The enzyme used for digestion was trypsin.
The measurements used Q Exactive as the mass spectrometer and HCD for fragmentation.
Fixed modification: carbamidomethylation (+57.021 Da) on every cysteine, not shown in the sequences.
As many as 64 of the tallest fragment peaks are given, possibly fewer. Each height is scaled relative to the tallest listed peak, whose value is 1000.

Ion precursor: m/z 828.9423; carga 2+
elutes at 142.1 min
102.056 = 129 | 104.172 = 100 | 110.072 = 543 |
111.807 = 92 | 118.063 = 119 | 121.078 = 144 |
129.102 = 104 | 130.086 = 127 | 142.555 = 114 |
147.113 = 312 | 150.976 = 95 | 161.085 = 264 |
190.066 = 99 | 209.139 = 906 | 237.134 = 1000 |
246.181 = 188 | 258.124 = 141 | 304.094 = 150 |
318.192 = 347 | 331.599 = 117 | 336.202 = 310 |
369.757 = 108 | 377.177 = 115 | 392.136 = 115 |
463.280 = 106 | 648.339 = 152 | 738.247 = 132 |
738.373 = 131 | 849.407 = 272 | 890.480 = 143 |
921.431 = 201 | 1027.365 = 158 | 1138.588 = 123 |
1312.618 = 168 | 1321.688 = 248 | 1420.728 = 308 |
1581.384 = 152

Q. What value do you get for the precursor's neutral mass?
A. The neutral mass is 1655.870 Da, from (m/z − 1.00728) × 2.

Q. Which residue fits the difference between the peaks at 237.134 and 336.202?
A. Gap 99.068: valine (V), residue mass 99.068.

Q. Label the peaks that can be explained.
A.
102.056: Imm-E
110.072: Imm-H
129.102: y1-H2O
130.086: y1-NH3
147.113: y1
209.139: a2
237.134: b2
246.181: y2
304.094: internal-GMD
318.192: b3-H2O
336.202: b3
648.339: y6
1312.618: b12
1321.688: y12
1420.728: y13

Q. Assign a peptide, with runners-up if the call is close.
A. HVVFGQVIEGMDVVK
How sure: 0.99

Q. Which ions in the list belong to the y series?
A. y1, y2, y6, y12 and y13.